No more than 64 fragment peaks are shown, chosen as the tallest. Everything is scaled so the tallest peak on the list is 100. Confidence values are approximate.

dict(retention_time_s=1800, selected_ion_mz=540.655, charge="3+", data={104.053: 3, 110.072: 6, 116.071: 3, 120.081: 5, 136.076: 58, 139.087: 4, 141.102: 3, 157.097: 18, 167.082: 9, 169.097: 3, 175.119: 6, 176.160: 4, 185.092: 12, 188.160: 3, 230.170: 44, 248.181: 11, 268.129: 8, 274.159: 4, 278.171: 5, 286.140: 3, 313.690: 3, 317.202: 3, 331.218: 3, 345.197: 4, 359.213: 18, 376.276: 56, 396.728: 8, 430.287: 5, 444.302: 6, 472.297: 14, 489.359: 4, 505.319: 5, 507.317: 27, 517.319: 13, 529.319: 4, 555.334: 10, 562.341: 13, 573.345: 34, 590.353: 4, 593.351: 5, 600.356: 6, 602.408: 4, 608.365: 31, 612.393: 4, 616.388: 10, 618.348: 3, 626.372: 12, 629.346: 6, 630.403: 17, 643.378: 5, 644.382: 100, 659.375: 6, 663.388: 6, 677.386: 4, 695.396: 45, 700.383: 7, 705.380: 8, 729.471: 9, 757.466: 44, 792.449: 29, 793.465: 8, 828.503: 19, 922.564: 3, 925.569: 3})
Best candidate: (tmt)-EITALAPSTMK(tmt) [secure, 99%]
PTMs: a TMT 6/10/11-plex tag on the N-terminus and a TMT 6/10/11-plex tag on K11
Formula: C66[13C]8H128N14[15N]2O21S
Calculated mass: 1618.9370 Da
Matched intensity: 70%
Bond coverage: 10 of 10
Observed mass: 1618.943 Da
Order not shown by the fragments: none
Marked peaks:
104.053 → immonium M
141.102 → int(AP-CO)
157.097 → int(PS-CO)
167.082 → int(PS-H2O)
169.097 → int(AP)
185.092 → int(PS)
230.170 → tag ion
268.129 → int(PST-H2O)
286.140 → int(PST)
331.218 → a1
359.213 → b1
376.276 → y1
396.728 → y5^2
444.302 → a2
472.297 → b2
507.317 → y2
555.334 → b3-H2O
573.345 → b3
590.353 → y3-H2O
608.365 → y3
616.388 → a4
626.372 → b4-H2O
644.382 → b4
677.386 → y4-H2O
695.396 → y4
729.471 → a5
757.466 → b5
792.449 → y5
828.503 → b6

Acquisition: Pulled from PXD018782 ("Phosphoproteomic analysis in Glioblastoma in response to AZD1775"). Sample origin: Homo sapiens. The proteins were cleaved with trypsin. Fragmentation by HCD.